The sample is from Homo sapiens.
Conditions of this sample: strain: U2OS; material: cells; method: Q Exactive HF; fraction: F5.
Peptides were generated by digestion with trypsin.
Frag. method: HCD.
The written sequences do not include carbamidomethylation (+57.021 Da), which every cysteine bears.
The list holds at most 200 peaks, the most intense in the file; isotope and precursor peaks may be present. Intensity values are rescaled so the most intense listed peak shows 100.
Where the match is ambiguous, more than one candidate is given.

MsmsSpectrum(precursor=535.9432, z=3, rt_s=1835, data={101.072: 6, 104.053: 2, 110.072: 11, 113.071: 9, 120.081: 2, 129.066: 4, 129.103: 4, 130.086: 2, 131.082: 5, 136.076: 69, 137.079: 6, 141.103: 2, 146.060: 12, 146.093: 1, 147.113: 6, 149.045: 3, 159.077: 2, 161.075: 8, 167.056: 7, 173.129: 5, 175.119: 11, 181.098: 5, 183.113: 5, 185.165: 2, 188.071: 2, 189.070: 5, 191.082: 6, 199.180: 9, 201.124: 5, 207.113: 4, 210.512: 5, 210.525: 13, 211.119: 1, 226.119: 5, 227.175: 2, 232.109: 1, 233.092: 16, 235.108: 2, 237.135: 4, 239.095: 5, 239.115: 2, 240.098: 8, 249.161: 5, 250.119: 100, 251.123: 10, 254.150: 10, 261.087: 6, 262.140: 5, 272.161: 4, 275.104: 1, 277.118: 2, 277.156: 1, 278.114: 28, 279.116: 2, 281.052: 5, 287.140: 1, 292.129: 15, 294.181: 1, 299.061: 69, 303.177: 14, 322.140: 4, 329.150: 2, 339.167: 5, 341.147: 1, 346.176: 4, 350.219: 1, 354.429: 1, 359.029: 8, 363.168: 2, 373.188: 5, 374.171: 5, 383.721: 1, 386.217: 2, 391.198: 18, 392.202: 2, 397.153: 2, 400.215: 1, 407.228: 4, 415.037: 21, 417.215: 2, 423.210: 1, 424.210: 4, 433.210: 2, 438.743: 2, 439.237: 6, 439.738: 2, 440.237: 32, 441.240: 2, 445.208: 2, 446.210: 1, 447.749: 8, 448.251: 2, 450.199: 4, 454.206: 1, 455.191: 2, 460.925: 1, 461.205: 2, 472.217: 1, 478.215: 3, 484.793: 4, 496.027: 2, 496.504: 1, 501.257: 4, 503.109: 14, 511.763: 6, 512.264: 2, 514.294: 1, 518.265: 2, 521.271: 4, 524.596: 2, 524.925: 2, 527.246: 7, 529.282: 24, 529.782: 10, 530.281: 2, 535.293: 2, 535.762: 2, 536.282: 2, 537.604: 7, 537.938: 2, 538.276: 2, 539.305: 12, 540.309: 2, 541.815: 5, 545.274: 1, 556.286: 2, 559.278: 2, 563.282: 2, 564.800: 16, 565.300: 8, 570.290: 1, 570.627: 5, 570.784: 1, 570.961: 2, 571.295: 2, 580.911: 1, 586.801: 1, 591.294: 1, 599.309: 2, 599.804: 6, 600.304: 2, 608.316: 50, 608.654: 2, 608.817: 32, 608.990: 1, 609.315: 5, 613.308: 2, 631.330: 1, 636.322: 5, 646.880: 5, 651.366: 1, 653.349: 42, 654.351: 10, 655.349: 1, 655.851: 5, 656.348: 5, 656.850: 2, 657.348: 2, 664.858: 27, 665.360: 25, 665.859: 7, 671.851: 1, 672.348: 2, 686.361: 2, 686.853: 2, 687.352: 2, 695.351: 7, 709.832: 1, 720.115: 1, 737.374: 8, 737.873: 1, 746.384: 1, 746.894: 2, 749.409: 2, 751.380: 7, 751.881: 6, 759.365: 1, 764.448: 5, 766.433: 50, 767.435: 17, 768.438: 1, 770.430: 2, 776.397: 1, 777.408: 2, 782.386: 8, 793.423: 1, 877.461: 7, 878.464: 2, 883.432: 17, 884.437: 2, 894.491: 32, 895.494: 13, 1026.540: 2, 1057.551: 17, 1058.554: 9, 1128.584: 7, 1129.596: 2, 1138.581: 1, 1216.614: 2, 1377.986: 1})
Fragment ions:
y1 +R 175.119
y2 +Q 303.177
y3 +H 440.237
y4 +V 539.305
y5 +N 653.349
y6 +L 766.433
y6(2+) 383.721
y7 +Q 894.491
y7(2+) 447.749
y8 +Y 1057.551
y8(2+) 529.282
y9 +A 1128.584
y9(2+) 564.800
y10(2+) +S 608.316
y11(2+) +L 664.858
y12(2+) +Y 746.384
b2 +NY 278.114
b3 +L 391.198
y3-NH3 423.210
y5-NH3 636.322
y6-NH3 749.409
y7-NH3 877.461
y7-NH3(2+) 439.237
y9-NH3(2+) 556.286
y10-H2O(2+) 599.309
y10-NH3(2+) 599.804
y11-H2O(2+) 655.851
y11-NH3(2+) 656.348
b2-NH3 261.087
b3-H2O 373.188
b3-NH3 374.171
b4-NH3 461.205
a2 250.119
internal-SA-CO 131.082
internal-SA 159.077
internal-LS-CO 173.129
internal-LS-H2O 183.113
internal-LS 201.124
internal-AY-CO 207.113
internal-AY 235.108
internal-VH 237.135
internal-YL-CO 249.161
internal-LSA-H2O 254.150
internal-LSA 272.161
internal-YL 277.156
internal-YQ 292.129
internal-SAY 322.140
internal-AYQ 363.168
internal-SAYQ 450.199
Imm-Q 101.072
Imm-H 110.072
Imm-Y 136.076
Imm-Y+i 137.079
a2+i 251.123
b2+i 279.116
b3+i 392.202
y7-NH3(2+)+i 439.738
y3+i 441.240
y7(2+)+i 448.251
y8(2+)+i 529.782
y8(2+)+2i 530.281
y4+i 540.309
y9(2+)+i 565.300
y10-NH3(2+)+i 600.304
y10(2+)+i 608.817
y10(2+)+2i 609.315
y5+i 654.351
y5+2i 655.349
y11-NH3(2+)+i 656.850
y11-NH3(2+)+2i 657.348
y11(2+)+i 665.360
y11(2+)+2i 665.859
y6+i 767.435
y6+2i 768.438
y7-NH3+i 878.464
y7+i 895.494
y8+i 1058.554
y9+i 1129.596
Call: NYLSAYQLNVHQR
Estimated confidence: 0.99
Other candidates: -
Formula: C71H108N22O21; Theoretical neutral mass: 1604.8059 Da; Error: +1.1 ppm; Backbone bonds with an ion: 12 of 12; Protein: Zinc finger protein 283 (ZNF283, Q8N7M2); Position in protein: 243-255; Neutral mass: 1604.808 Da